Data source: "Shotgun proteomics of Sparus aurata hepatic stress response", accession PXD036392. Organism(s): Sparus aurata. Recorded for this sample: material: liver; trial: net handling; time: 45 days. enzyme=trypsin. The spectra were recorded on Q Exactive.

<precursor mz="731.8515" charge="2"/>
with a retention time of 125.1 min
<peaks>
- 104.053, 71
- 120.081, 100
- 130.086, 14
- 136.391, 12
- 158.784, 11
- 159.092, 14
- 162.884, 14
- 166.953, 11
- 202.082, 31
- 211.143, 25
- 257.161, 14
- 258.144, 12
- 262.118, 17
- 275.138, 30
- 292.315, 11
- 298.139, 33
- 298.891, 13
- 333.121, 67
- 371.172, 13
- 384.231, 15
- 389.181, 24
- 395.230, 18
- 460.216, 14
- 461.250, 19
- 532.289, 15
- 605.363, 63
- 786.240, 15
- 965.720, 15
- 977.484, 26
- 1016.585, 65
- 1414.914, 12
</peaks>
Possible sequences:
1. [Formyl]-VFNADVQEAWQK (prob. 0.40)
Measured neutral mass: 1461.688 Da
Labelled peaks: imm(F) 120.08, y1-NH3+ 130.09, imm(W) 159.09, y2-H2O+ 257.16, y2-NH3+ 258.14, b2+ 275.14, b3-H2O+ 371.17, b3+ 389.18, b4+ 460.22, y3+ 461.25, y4+ 532.29